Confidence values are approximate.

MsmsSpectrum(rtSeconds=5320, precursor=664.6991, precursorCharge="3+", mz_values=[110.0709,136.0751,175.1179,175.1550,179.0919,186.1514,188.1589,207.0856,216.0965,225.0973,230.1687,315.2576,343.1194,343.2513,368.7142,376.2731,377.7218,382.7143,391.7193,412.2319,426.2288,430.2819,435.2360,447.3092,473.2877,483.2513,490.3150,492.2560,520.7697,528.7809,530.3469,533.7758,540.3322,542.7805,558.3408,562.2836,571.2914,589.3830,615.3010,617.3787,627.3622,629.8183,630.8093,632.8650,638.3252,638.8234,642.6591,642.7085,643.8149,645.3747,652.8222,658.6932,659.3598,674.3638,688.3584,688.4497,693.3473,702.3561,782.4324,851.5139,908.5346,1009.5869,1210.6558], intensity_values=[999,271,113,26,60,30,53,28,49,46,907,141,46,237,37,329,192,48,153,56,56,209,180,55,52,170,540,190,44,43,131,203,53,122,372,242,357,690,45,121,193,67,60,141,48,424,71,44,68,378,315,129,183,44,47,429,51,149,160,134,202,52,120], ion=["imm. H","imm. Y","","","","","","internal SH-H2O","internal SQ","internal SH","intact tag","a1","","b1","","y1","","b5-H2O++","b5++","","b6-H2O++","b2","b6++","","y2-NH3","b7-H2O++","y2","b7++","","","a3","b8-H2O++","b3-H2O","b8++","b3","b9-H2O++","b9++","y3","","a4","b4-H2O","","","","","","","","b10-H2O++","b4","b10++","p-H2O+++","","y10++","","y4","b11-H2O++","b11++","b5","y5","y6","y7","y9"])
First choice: [+229.1629]-LSQSHSNTGYVVNK[+229.1629] [0.99]
Formula: C81[13C]8H144N22[15N]2O27 | Monoisotopic mass: 1991.0842 Da | Precursor error: -4.4 ppm | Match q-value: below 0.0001 | Measured neutral mass: 1991.075 Da | Residues the ladder does not order: none

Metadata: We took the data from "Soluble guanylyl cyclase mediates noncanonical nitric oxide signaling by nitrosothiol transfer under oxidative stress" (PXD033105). The study covers Mus musculus and Rattus norvegicus. Cleaved with trypsin. Measured on Q Exactive HF.